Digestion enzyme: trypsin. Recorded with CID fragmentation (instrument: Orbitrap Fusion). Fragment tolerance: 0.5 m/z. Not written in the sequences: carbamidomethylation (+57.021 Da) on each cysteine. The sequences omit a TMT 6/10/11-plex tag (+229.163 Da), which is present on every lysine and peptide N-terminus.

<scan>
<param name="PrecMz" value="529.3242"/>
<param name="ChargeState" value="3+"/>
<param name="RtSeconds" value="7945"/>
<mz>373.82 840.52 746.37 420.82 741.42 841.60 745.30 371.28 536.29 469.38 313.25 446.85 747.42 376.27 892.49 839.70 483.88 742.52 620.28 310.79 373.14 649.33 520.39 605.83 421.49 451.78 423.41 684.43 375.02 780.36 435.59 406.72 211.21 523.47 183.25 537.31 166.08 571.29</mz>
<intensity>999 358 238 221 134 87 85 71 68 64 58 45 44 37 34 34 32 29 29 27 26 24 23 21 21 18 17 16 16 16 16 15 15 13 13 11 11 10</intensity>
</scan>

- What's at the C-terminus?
  K = lysine.

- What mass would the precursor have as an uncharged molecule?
  The calculation (m/z − 1.00728) × 3 returns 1584.951 Da.

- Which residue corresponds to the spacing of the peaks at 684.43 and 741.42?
  The match is glycine (G): gap 56.99, residue mass 57.02.

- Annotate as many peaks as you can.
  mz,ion
376.27,y1 +K
536.29,y2 +C
649.33,y3 +L
746.37,y4 +P
373.82,y4 2+
571.29,b3 +MPL
684.43,b4 +L
741.42,b5 +G
371.28,b5 2+
840.52,b6 +V
420.82,b6 2+
469.38,b7 2+ +P
605.83,b9 2+ +LC
537.31,y2 isotope
742.52,b5 isotope
747.42,y4 isotope
841.60,b6 isotope

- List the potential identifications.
  MPLLGVPLCK (confident, 99%)

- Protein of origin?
  Non-specific serine/threonine protein kinase (PAPYR_6853, A0ABQ8UGS5), residues 436 to 445 (not unique: other genes encoding it, 2).

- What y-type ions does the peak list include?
  y1, y2, y3 and y4.

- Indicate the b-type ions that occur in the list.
  b3, b4, b5, b6, b7 and b9.